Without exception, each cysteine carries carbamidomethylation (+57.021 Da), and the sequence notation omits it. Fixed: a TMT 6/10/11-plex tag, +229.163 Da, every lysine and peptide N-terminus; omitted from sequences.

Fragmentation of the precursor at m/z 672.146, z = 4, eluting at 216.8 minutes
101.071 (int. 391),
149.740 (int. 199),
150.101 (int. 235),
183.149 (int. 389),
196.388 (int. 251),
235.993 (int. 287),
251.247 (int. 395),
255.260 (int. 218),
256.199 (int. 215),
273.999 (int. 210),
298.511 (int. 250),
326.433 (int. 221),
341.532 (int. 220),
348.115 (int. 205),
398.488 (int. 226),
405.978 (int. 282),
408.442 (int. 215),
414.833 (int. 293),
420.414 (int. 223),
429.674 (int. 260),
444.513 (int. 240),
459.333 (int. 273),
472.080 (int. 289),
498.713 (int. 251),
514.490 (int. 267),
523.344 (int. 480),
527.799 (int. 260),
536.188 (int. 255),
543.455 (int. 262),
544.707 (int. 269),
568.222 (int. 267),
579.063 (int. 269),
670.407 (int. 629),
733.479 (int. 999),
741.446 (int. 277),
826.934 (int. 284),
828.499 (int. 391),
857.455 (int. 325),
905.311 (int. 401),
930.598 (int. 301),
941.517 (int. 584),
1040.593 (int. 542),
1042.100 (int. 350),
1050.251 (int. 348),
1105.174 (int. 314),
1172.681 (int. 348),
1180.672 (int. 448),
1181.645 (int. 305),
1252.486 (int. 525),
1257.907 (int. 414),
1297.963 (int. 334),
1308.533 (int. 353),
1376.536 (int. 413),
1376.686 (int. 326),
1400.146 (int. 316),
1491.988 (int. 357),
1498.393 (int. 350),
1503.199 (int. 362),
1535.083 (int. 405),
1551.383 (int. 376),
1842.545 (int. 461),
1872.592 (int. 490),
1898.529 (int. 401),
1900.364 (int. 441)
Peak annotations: 523.344 -> y2; 733.479 -> y4; 670.407 -> b4; 741.446 -> b5; 941.517 -> b7; 1040.593 -> b8; 101.071 -> imm. Q
Best hit: LQAQAAEVQTTLLEVQPLFK (prob. 0.90)
Monoisotopic mass: 2684.5518 Da
Matched intensity: 18%
Bonds covered: 6 of 19
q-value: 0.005
Measured neutral mass: 2684.555 Da

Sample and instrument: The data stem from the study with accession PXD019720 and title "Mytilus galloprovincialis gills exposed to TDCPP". Species: Mytilus galloprovincialis. Recorded for this sample: run type: fraction series; material: gills; mixed conditions: control, solvent control (acetone) and TDCPP 10 µg/L at 7 and 28 days; extract: high pH reversed-phase peptide fraction; fraction: fraction 6. The enzyme used for digestion was trypsin. Run on LTQ Orbitrap Elite.